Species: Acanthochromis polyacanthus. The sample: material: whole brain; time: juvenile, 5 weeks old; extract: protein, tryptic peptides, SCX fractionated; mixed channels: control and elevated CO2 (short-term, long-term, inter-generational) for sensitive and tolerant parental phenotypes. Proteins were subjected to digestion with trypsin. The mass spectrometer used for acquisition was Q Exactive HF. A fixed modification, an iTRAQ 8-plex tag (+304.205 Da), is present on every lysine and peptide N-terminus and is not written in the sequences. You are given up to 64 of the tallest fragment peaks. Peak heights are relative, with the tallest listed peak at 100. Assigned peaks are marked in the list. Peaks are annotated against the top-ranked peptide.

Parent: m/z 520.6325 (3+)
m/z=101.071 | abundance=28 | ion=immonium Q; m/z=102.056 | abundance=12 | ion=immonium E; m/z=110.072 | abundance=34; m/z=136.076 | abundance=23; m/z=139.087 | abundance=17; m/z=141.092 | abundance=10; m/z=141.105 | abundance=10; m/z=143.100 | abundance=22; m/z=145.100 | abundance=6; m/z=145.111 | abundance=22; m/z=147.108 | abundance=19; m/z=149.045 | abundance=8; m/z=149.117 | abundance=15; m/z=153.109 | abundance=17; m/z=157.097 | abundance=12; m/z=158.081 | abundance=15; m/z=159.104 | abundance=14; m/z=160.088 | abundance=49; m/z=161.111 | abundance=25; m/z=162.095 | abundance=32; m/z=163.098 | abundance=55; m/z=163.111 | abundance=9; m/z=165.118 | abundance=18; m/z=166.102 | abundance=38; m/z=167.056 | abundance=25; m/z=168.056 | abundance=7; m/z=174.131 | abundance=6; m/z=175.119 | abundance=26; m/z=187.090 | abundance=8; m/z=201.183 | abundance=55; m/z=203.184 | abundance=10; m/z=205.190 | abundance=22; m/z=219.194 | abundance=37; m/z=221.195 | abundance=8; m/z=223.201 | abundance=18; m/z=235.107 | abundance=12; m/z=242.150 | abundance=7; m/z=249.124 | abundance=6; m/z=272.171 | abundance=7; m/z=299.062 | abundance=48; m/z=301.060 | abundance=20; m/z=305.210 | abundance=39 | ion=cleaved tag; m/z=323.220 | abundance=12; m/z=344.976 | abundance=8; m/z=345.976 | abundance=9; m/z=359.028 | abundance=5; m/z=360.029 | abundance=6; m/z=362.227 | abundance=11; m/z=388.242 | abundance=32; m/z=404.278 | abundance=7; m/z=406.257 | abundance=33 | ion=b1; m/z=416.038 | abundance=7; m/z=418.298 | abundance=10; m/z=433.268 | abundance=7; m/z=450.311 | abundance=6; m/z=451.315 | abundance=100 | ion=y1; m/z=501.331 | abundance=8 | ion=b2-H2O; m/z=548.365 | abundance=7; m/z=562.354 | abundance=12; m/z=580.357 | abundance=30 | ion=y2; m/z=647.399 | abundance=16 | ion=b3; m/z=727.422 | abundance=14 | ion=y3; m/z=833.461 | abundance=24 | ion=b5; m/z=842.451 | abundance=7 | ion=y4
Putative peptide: TLQADFEK, probability 99%
PTMs: only the fixed ones
Matched intensity: 25%
Bonds covered: 6 of 7
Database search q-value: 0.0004
From protein: Acyl-CoA binding domain containing 7 (A0A3Q1FUJ5)
Protein positions: 2-9
Taxon: Acanthochromis polyacanthus
Stretches of unproven order: L2-Q3